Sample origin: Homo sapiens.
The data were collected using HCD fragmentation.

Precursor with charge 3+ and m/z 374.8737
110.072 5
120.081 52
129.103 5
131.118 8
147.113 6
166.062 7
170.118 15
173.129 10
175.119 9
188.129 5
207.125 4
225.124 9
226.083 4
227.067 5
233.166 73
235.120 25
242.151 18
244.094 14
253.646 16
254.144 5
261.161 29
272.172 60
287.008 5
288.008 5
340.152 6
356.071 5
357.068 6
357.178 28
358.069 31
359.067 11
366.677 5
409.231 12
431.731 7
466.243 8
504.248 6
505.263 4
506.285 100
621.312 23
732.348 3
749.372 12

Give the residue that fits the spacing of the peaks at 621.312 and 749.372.
A gap of 128.060 fits glutamine (Q), residue mass 128.059.

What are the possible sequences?
LFLQDPHPR (confidence 0.99)

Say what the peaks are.
m/z 110.072: imm(H)
m/z 120.081: imm(F)
m/z 175.119: y1+
m/z 207.125: PH-CO internal
m/z 233.166: a2+
m/z 235.120: PH internal
m/z 242.151: LQ internal
m/z 244.094: QD internal
m/z 253.646: y4++
m/z 261.161: b2+
m/z 272.172: y2+
m/z 357.178: LQD internal
m/z 366.677: y6-NH3++
m/z 409.231: y3+
m/z 431.731: y7++
m/z 466.243: b8-NH3++
m/z 504.248: FLQD internal
m/z 505.263: y8++
m/z 506.285: y4+
m/z 621.312: y5+
m/z 732.348: y6-NH3+
m/z 749.372: y6+

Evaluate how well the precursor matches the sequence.
That is an error of +1.0 ppm, since the calculated m/z is 374.8733.

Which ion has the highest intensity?
m/z: 506.285 | Ion: y4+ | Description: the last 4 residues (PHPR), charge 1+

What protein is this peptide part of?
Importin-5 (IPO5, O00410), residues 406 to 414; the same sequence is also encoded elsewhere (other genes: 1).

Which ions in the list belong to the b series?
b2.